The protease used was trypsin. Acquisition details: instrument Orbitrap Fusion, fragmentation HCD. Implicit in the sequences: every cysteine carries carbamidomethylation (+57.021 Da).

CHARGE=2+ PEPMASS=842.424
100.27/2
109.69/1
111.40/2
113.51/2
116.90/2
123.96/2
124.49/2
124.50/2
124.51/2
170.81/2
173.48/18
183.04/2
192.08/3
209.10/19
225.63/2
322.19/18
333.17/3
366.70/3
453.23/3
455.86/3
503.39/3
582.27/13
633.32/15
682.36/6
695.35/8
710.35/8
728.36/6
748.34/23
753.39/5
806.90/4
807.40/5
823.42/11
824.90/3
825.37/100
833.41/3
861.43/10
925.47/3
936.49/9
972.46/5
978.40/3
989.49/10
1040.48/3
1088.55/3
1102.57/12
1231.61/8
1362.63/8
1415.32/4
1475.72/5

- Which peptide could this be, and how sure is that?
  AHLMEIQIN[Deamidated]GGSVADK
How sure: 0.99

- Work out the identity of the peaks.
  b(2) 209.10
b(3) 322.19
y(3) 333.17
b(4) 453.23
b(5) 582.27
y(7) 633.32
b(6) 695.35
y(8) 748.34
y(15) 2+ 806.90
b(7) 823.42
precursor-H2O 2+ 833.41
y(9) 861.43
b(8) 936.49
y(10)-NH3 972.46
y(10) 989.49
y(11) 1102.57
y(12) 1231.61
y(14) 1475.72

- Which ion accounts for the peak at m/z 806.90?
  m/z 806.90 is assigned as y(15) 2+, that is, the last 15 residues (HLMEIQINGGSVADK), charge 2+.

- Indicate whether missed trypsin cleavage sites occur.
  None were missed.